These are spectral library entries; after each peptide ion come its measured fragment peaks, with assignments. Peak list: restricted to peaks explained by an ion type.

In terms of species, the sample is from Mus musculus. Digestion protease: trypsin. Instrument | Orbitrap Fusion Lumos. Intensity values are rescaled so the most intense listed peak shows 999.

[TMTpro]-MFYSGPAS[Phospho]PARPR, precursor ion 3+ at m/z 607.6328
-----
596.362 ... 999 <y5>
583.323 ... 997 <b2>
436.255 ... 604 <b1>
136.076 ... 529 <Imm-Y>
833.474 ... 494 <y8-98>
272.171 ... 488 <y2>
890.439 ... 472 <b5>
977.527 ... 457 <y10-98>
305.214 ... 405 <cleaved tag>
175.119 ... 335 <y1>
746.387 ... 258 <b3>
445.751 ... 252 <y9-98^2+>
333.196 ... 245 <y6-98^2+>
120.081 ... 210 <Imm-F>
833.418 ... 194 <b4>
890.497 ... 182 <y9-98>
579.336 ... 179 <y5-17>
644.333 ... 175 <y12-98^2+>
815.408 ... 161 <b4-18>
1127.550 ... 156 <b8-98>
718.391 ... 143 <a3>
555.329 ... 140 <a2>
736.422 ... 123 <y7-98>
665.383 ... 120 <y6-98>
726.375 ... 120 <b11-98^2+>
1140.590 ... 117 <y11-98>
482.284 ... 110 <y4-17>
-----
Assignment confidence: confident

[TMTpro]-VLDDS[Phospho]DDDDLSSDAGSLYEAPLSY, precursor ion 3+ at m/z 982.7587
-----
1276.548 ... 999 <b9-98>
404.282 ... 651 <b1>
517.366 ... 595 <b2>
632.393 ... 594 <b3>
183.149 ... 426 <PL-28 internal>
479.249 ... 375 <y4>
1046.494 ... 346 <b7-98>
211.144 ... 323 <PL internal>
1374.523 ... 315 <b9>
1161.520 ... 308 <b8-98>
269.113 ... 289 <y2>
136.075 ... 266 <Imm-Y>
182.081 ... 236 <y1>
298.176 ... 207 <PLS internal>
305.214 ... 188 <cleaved tag>
1389.631 ... 181 <b10-98>
201.123 ... 175 <LS internal>
747.419 ... 165 <b4>
931.466 ... 138 <b6-98>
376.287 ... 131 <a1>
461.239 ... 109 <y4-18>
293.113 ... 92 <YE internal>
169.097 ... 87 <AP internal>
364.149 ... 78 <YEA internal>
816.442 ... 77 <b5-98>
272.087 ... 72 <SSD-18 internal>
280.165 ... 68 <PLS-18 internal>
290.098 ... 65 <SSD internal>
298.139 ... 61 <EAP internal>
141.102 ... 59 <AP-28 internal>
1476.663 ... 56 <b11-98>
173.128 ... 50 <LS-28 internal>
550.287 ... 49 <y5>
231.060 ... 47 <DD internal>
282.181 ... 46 <APL internal>
1487.604 ... 45 <b10>
201.086 ... 45 <EA internal>
346.087 ... 44 <DDD internal>
-----
Assignment confidence: confident

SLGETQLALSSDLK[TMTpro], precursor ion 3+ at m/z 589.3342
-----
451.319 ... 999 <y1>
173.128 ... 332 <a2>
564.403 ... 261 <y2>
305.214 ... 231 <cleaved tag>
201.123 ... 179 <b2>
766.461 ... 147 <y4>
679.430 ... 129 <y3>
853.493 ... 127 <y5>
230.113 ... 79 <TQ internal>
729.376 ... 69 <b7>
782.402 ... 62 <b8-18>
800.414 ... 60 <b8>
272.087 ... 55 <SSD-18 internal>
598.282 ... 53 <b6-18>
290.098 ... 52 <SSD internal>
711.365 ... 51 <b7-18>
616.292 ... 47 <b6>
187.071 ... 44 <GE internal>
343.197 ... 44 <TQL internal>
157.061 ... 41 <SS-18 internal>
661.419 ... 35 <y3-18>
185.128 ... 33 <LA internal>
288.119 ... 32 <GET internal>
1019.601 ... 30 <y7-18>
387.187 ... 30 <b4>
175.071 ... 29 <SS internal>
966.576 ... 29 <y6>
-----
Assignment confidence: confident

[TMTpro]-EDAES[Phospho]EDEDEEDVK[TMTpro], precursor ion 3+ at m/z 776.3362
-----
451.320 ... 999 <y1>
1062.453 ... 550 <b7-98>
620.321 ... 401 <b3>
947.426 ... 366 <b6-98>
549.284 ... 362 <b2>
665.414 ... 314 <y3>
550.388 ... 313 <y2>
1306.522 ... 249 <b9-98>
245.076 ... 226 <ED internal>
749.363 ... 173 <b4>
794.457 ... 162 <y4>
1191.495 ... 156 <b8-98>
818.383 ... 120 <b5-98>
434.257 ... 116 <b1>
305.214 ... 109 <cleaved tag>
217.082 ... 97 <ED-28 internal>
356.108 ... 89 <EDE-18 internal>
241.082 ... 75 <EE-18 internal>
227.066 ... 65 <ED-18 internal>
374.119 ... 64 <EDE internal>
360.103 ... 52 <DED internal>
489.146 ... 40 <EDED internal>
923.499 ... 37 <y5>
259.092 ... 36 <EE internal>
342.093 ... 31 <DED-18 internal>
1160.429 ... 29 <b7>
1038.524 ... 28 <y6>
721.368 ... 28 <a4>
-----
Assignment confidence: confident

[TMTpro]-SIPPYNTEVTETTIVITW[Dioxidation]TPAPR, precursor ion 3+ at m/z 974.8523
-----
505.330 ... 999 <b2>
1072.577 ... 474 <y9>
862.498 ... 299 <b5>
1059.577 ... 273 <b7-18>
860.426 ... 271 <y7>
1077.588 ... 253 <b7>
742.351 ... 230 <y6-17>
392.246 ... 227 <b1>
976.541 ... 217 <b6>
1206.632 ... 204 <b8>
1185.661 ... 202 <y10>
1188.618 ... 186 <b8-18>
440.261 ... 151 <y4>
1387.755 ... 136 <y12>
255.144 ... 132 <y2-17>
759.379 ... 130 <y6>
472.218 ... 129 <PPYN internal>
1286.710 ... 121 <y11>
487.319 ... 119 <b2-18>
231.097 ... 102 <TE internal>
702.308 ... 96 <PPYNTE internal>
1617.842 ... 87 <y14>
272.171 ... 83 <y2>
1406.745 ... 79 <b10>
477.335 ... 79 <a2>
541.308 ... 77 <y5>
305.214 ... 70 <cleaved tag>
175.118 ... 64 <y1>
185.091 ... 62 <TT-18 internal>
198.087 ... 62 <NT-18 internal>
1516.800 ... 61 <y13>
1305.699 ... 61 <b9>
602.383 ... 53 <b3>
201.123 ... 49 <VT internal>
216.097 ... 44 <NT internal>
423.234 ... 43 <y4-17>
203.102 ... 42 <TT internal>
320.123 ... 42 <TW[Dioxidation] internal>
1287.686 ... 41 <b9-18>
136.075 ... 40 <Imm-Y>
213.086 ... 37 <TE-18 internal>
573.267 ... 37 <PPYNT internal>
169.097 ... 36 <PA internal>
-----
Assignment confidence: probable